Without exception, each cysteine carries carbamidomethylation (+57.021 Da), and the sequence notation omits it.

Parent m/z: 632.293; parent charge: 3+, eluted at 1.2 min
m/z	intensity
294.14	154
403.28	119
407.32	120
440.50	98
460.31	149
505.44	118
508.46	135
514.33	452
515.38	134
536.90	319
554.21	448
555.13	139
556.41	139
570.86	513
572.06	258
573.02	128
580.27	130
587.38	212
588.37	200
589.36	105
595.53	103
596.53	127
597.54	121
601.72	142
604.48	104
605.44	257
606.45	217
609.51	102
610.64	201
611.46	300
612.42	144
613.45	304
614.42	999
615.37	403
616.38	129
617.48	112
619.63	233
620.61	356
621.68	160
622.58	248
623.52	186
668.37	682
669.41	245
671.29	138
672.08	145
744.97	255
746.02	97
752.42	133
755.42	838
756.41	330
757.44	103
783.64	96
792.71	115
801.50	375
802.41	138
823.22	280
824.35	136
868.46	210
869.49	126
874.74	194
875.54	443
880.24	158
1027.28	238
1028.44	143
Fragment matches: y2 +FK at 294.14 | y3 +L at 407.32 | y5 +GF at 611.46 | y6 +G at 668.37 | y7 +S at 755.42 | y8 +L at 868.46 | y9(2+) +M[Oxidation] at 508.46 | y10(2+) +G at 536.90 | b7 at 752.42 | b8 +A at 823.22 | b9 +G at 880.24 | b10 +M[Oxidation] at 1027.28 | b10(2+) at 514.33 | b11(2+) +L at 570.86 | b12(2+) +S at 614.42 | b15(2+) +GGF at 744.97 | b16(2+) +L at 801.50 | b5 or y4 at 554.21 | y13(2+) or b14(2+) at 671.29 | y5 13C at 612.42 | y6 13C at 669.41 | y7 13C at 756.41 | b8 13C at 824.35 | y8 13C at 869.49 | b10 13C at 1028.44
Putative peptide: YM[Oxidation]AGDPTAGM[Oxidation]LSGGFLFK (confident)
Mods: oxidation on M2 and oxidation on M10 | Formula: C85H127N19O26S2 | Calculated monoisotopic mass: 1893.8641 Da | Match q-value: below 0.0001 | Residues whose order the peaks leave open: Y1-T7, G14-F15, F17-K18

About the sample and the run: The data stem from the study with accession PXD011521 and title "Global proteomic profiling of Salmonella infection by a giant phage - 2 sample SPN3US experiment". Cleaved with trypsin. These spectra were measured on LTQ Orbitrap Velos. Fragment tolerance: 0.5 m/z.